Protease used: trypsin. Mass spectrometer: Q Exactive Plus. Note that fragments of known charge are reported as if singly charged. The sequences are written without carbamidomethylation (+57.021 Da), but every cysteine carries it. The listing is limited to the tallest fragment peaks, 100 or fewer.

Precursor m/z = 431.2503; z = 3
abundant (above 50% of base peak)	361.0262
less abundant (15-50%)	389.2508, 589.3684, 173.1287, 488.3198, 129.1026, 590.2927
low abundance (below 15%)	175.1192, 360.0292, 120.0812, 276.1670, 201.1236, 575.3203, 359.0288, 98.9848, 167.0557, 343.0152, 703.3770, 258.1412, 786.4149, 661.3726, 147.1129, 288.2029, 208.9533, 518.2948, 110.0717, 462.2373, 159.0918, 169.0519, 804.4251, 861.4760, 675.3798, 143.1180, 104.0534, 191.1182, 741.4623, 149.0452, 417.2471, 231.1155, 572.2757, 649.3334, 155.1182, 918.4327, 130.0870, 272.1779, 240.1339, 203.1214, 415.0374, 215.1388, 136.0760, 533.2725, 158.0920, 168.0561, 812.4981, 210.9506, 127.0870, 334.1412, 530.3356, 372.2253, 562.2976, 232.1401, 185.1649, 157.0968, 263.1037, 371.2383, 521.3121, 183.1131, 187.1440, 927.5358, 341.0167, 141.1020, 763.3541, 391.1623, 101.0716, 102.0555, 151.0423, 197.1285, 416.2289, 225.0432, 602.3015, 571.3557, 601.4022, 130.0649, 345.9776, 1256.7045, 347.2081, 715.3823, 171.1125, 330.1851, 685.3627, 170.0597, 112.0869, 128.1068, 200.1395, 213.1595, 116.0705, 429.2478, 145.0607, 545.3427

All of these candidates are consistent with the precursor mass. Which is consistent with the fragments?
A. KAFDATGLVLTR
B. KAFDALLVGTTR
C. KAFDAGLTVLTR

Candidate C.

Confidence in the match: high, 99%
Annotation: 175.1192 [y1+] | 276.1670 [y2+] | 389.2508 [y3+] | 488.3198 [y4+] | 589.3684 [y5+] | 200.1395 [b2+] | 347.2081 [b3+] | 462.2373 [b4+] | 533.2725 [b5+] | 590.2927 [b6+] | 703.3770 [b7+] | 804.4251 [b8+] | 158.0920 [y1-NH3+] | 371.2383 [y3-H2O+] | 372.2253 [y3-NH3+] | 571.3557 [y5-H2O+] | 741.4623 [y7-H2O+] | 812.4981 [y8-H2O+] | 183.1131 [b2-NH3+] | 330.1851 [b3-NH3+] | 685.3627 [b7-H2O+] | 786.4149 [b8-H2O+] | 562.2976 [a6+] | 675.3798 [a7+] | 334.1412 [internal AFD] | 391.1623 [internal FDAG] | 112.0869 [Imm-R-NH3] | 120.0812 [Imm-F]